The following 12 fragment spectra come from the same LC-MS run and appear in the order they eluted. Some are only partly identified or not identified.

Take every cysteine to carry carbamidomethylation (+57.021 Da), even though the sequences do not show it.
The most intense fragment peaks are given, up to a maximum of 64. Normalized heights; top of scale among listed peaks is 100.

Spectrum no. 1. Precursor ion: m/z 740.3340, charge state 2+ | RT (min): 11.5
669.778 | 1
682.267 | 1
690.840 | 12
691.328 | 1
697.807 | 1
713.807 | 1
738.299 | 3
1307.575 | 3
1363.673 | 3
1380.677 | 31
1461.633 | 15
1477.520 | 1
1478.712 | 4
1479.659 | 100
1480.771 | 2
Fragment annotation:
- 1307.575: y11
- 1479.659: parent
Candidate: ATPAQT[+79.9663]PRSEDAR
Est. probability: 35%
Other contenders: ATPAQTPRS[+79.9663]EDAR (25%); anything else (40%)
The peaks do not settle the modification site.

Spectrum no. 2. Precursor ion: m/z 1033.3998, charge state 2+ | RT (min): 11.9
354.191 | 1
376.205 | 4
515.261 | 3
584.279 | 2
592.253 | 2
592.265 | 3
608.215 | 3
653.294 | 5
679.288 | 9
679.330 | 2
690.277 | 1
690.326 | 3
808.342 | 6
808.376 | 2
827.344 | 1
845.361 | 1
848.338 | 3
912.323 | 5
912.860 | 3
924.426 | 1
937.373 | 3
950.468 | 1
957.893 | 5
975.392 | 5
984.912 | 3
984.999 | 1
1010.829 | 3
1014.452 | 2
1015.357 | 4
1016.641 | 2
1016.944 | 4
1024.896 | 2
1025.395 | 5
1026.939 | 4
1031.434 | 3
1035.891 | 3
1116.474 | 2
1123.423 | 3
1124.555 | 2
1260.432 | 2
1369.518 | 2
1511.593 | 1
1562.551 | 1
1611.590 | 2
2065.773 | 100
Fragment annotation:
- 592.253: y5
- 679.288: y6 +S
- 808.342: y7 +E
- 937.373: y8 +E
- 1123.423: y10 +DA
- 912.323: y17 2+
- 845.361: b9-H3PO4
- 1031.434: b11-H3PO4
- 2065.773: parent
Candidate: EIQSGSSSS[+79.9663]DAEESSEDNK
Est. probability: 25%
Other contenders: EIQSGSS[+79.9663]SSDAEESSEDNK (20%); EIQSGSSS[+79.9663]SDAEESSEDNK (20%); EIQSGS[+79.9663]SSSDAEESSEDNK (15%); anything else (20%)
The peaks do not settle the modification site.

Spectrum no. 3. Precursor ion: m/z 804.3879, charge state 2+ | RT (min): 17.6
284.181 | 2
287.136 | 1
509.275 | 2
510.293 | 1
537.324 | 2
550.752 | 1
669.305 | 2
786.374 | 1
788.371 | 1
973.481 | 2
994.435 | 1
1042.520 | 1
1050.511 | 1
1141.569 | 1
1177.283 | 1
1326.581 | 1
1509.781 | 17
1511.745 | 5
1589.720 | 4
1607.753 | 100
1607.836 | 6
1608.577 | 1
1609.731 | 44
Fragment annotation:
- 537.324: y5
- 509.275: b5
- 973.481: b11-H3PO4
- 1141.569: b13-H3PO4
- 1607.753: parent
Candidate: GPKPEPPGSGS[+79.9663]PAPPR
Est. probability: 45%
Other contenders: GPKPEPPGS[+79.9663]GSPAPPR (15%); anything else (40%)
The peaks do not settle the modification site.

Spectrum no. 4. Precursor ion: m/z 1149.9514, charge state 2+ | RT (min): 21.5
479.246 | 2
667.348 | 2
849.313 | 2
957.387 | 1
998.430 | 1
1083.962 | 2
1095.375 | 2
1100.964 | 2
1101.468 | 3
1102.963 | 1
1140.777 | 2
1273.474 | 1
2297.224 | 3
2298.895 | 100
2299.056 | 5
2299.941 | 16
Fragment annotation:
- 479.246: y5
- 849.313: b7
- 1095.375: b9 +MD
- 957.387: y18-H3PO4 2+
- 1100.964: parent-H3PO4 2+
- 2298.895: parent
- 1101.468: parent-H3PO4 2+ isotope
Candidate: VSTHS[+79.9663]QEMDSGTEYGMGSSTK
Est. probability: 50%
Other contenders: anything else (50%)

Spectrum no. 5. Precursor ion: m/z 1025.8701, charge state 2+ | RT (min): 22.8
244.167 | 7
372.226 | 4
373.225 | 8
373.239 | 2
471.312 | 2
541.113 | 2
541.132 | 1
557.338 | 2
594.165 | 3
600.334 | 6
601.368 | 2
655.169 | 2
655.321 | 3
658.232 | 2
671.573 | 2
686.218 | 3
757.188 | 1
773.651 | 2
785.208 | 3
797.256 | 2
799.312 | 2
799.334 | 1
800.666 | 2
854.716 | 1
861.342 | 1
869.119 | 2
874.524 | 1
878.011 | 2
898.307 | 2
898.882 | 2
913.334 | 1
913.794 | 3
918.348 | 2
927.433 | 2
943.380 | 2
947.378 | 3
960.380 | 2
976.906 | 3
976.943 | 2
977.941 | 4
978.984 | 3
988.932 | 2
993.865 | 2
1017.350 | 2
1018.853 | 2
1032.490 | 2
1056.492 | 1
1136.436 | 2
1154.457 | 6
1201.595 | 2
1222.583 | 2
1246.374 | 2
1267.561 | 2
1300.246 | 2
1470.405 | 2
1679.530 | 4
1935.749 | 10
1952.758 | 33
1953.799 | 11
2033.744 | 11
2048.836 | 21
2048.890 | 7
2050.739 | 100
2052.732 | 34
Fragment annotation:
- 244.167: y2 +PK
- 372.226: y3 +Q
- 600.334: y5 +EV
- 1154.457: y9
- 1267.561: y10 +I
- 541.113: b4
- 655.169: b5 +N
- 1679.530: b13
- 927.433: y8-H3PO4
- 1056.492: y9-H3PO4
- 1136.436: y9-H2O
- 686.218: b6-H3PO4
- 799.312: b7-H3PO4
- 1017.350: parent-NH3 2+
- 2050.739: parent
Candidate: S[+79.9663]EEDNEIES[+79.9663]EEEVQPK
Est. probability: 90%
Monoisotopic mass: 2049.7341 Da
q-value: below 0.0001

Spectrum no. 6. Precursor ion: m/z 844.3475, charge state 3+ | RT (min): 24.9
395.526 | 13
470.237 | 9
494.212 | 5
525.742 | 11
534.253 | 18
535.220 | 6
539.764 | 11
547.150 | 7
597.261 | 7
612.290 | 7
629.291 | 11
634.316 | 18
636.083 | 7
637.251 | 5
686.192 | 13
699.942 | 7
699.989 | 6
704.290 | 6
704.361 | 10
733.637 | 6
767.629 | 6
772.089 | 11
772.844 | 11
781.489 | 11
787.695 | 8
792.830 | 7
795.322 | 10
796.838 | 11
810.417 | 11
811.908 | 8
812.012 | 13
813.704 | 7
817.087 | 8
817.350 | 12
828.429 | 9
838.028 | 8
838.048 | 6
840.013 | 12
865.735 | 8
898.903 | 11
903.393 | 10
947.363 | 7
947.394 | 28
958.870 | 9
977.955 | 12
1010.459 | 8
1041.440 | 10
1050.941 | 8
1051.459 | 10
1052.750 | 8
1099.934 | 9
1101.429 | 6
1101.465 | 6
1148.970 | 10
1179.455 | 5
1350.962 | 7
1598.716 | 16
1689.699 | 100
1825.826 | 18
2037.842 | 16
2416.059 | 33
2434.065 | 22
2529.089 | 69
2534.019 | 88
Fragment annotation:
- 534.253: y9 2+
- 634.316: y11 2+ +SL
- 1598.716: y14 +ESD
- 947.394: y16 2+ +S[+79.9663]Q
- 2037.842: y18 +GS
- 1148.970: y20 2+ +VC
- 795.322: y21 3+ +S
- 494.212: b4
- 525.742: y9-NH3 2+
Candidate: FSVCGSS[+79.9663]QESDSLPNSAHDRDR
Est. probability: 60%
Other contenders: FSVCGSSQES[+79.9663]DSLPNSAHDRDR (20%); anything else (20%)
The peaks do not settle the modification site.

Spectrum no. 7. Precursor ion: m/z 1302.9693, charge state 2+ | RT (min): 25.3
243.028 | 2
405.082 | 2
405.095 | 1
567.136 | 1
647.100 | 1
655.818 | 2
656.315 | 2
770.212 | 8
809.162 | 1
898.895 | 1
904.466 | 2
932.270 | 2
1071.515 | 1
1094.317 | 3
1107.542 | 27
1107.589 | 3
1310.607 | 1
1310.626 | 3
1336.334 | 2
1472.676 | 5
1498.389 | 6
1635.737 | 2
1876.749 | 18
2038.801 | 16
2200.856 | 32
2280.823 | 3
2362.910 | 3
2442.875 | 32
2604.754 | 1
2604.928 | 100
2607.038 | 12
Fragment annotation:
- 1472.676: y12
- 2200.856: y17
- 2604.928: parent
Candidate: ECDHS[+79.9663]QT[+79.9663]DSLEDEEIEAFYK
Est. probability: 45%
Other contenders: anything else (55%)

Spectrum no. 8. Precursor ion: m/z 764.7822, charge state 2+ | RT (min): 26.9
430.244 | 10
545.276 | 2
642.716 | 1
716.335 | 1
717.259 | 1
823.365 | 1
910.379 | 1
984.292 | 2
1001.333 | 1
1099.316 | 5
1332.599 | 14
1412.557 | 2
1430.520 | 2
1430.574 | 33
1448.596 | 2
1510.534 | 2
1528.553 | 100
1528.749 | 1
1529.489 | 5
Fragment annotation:
- 430.244: y3 +PWK
- 545.276: y4 +D
- 823.365: y6 +YD
- 984.292: b7
- 1099.316: b8 +D
- 1001.333: b8-H3PO4
- 1528.553: parent
Candidate: RQS[+79.9663]SS[+79.9663]YDDPWK
Est. probability: 25%
Other contenders: RQS[+79.9663]S[+79.9663]SYDDPWK (25%); RQSS[+79.9663]S[+79.9663]YDDPWK (25%); anything else (25%)
The peaks do not settle the modification site.

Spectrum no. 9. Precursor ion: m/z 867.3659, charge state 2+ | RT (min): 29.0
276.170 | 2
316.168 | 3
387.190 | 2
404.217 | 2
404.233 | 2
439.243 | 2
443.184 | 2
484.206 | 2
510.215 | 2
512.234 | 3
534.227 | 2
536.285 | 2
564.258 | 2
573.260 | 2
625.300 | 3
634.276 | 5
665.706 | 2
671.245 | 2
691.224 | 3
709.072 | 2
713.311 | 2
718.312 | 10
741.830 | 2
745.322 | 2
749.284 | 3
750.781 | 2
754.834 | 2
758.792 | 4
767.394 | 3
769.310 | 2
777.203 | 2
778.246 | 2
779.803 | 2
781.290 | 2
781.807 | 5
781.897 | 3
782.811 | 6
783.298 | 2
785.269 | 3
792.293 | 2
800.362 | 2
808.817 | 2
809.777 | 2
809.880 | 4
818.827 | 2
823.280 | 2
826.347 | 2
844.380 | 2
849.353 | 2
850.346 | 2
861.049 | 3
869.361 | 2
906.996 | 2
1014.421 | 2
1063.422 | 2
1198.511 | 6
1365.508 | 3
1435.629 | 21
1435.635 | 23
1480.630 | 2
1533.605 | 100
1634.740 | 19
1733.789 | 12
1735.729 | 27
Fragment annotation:
- 276.170: y2 +TR
- 404.233: y3 +Q
- 564.258: y4 +C
- 826.347: y6 +DF
- 1014.421: y8 +TS
- 1198.511: y10 +PS
- 1365.508: y11 +S[+79.9663]
- 1533.605: y13 +PA
- 634.276: y11-H3PO4 2+
- 1435.629: y13-H3PO4
- 718.312: y13-H3PO4 2+
- 758.792: y13-NH3 2+
Candidate: SLPAS[+79.9663]PSTSDFCQTR
Est. probability: 99%
Monoisotopic mass: 1732.7128 Da
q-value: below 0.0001

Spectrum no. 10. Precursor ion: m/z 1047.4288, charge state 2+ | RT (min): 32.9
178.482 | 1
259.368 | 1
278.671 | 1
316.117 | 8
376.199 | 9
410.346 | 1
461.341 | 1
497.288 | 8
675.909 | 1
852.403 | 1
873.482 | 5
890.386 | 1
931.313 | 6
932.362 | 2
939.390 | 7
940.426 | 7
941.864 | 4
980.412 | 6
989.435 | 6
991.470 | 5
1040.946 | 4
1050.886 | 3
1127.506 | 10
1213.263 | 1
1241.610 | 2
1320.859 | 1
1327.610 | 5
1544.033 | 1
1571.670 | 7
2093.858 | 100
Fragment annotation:
- 376.199: y4
- 873.482: y9
- 1127.506: y11 +SS[+79.9663]
- 1327.610: y13 +SL
- 939.390: y17 2+
- 1571.670: y15-H2O
- 2093.858: parent
Candidate: SECQDM[+15.9949]SLSS[+79.9663]PTSVLGGSR
Est. probability: 70%
Other contenders: SECQDM[+15.9949]SLS[+79.9663]SPTSVLGGSR (20%); anything else (10%)
The peaks do not settle the modification site.

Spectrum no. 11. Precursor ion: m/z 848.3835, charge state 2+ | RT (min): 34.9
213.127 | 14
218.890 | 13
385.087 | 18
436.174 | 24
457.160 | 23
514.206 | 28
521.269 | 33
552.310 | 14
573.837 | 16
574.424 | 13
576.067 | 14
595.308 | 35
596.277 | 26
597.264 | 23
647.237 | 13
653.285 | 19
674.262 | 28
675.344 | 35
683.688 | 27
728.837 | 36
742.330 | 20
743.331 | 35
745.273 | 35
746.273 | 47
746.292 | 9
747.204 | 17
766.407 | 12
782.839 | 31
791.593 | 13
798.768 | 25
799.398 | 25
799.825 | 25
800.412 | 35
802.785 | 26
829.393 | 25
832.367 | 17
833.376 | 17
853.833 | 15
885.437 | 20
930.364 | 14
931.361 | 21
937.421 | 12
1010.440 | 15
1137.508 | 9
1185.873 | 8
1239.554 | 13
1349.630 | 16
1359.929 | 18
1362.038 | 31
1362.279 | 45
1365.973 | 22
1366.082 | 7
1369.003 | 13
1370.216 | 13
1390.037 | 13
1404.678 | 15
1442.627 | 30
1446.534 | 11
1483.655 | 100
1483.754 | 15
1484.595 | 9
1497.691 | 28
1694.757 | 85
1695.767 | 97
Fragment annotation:
- 213.127: y2 +PP
- 766.407: y7
- 1349.630: y11
- 930.364: b7
- 514.206: b8 2+ +P
- 1483.655: b12
- 742.330: b12 2+
- 782.839: y13-NH3 2+
- 457.160: b7-NH3 2+
- 799.398: parent-H3PO4 2+
- 1695.767: parent
Candidate: NMTPY[+79.9663]RSPPPYVPP
Est. probability: 70%
Other contenders: NMTPYRS[+79.9663]PPPYVPP (15%); anything else (15%)
The peaks do not settle the modification site.

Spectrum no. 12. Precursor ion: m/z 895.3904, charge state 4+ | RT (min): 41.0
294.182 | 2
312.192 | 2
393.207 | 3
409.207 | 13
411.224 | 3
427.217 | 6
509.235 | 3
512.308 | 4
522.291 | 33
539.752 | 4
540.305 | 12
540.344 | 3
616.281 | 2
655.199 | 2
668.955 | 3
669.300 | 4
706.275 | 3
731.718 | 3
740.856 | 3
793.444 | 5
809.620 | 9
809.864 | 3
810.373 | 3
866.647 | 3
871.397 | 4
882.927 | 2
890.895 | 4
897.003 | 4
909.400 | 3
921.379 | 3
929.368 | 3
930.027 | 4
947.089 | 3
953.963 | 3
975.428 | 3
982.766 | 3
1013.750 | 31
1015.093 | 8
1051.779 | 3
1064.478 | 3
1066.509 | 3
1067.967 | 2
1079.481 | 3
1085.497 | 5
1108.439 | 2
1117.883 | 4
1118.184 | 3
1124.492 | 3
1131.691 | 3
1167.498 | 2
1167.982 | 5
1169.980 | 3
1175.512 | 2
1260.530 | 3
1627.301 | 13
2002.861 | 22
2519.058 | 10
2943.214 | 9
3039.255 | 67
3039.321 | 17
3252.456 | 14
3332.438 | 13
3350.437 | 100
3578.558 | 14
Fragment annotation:
- 1175.512: y9
- 2002.861: y17
- 1167.498: y20 2+ +SDE
- 929.368: y24 3+
- 3039.255: y27 +PGV
- 1013.750: y27 3+
- 3350.437: y30 +PTI
- 427.217: b4
- 540.305: b5 +I
- 793.444: b8 +PGV
- 975.428: b27 3+
- 3252.456: y30-H3PO4
- 3332.438: y30-H2O
- 409.207: b4-H2O
- 522.291: b5-H2O
- 512.308: a5
- 890.895: parent-H2O 4+
- 294.182: internal-LPT-H2O
- 312.192: internal-LPT
Candidate: DLPTIPGVTS[+79.9663]PSSDEPPMEASQSHLRNS[+79.9663]PEDK
Est. probability: 65%
Other contenders: DLPTIPGVTSPS[+79.9663]SDEPPMEASQSHLRNS[+79.9663]PEDK (10%); DLPTIPGVT[+79.9663]SPSSDEPPMEASQSHLRNS[+79.9663]PEDK (5%); anything else (20%)
The peaks do not settle the modification site.

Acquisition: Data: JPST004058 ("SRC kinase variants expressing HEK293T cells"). The sample comes from Homo sapiens. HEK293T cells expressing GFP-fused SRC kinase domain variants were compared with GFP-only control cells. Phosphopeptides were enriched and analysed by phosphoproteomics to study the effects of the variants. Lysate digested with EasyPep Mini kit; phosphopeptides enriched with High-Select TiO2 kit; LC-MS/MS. Sample details: strain: HEK293T; material: cell lysate; extract: TiO2 phosphopeptide enrichment; genotype: GFP only (control). Digestion protease: trypsin.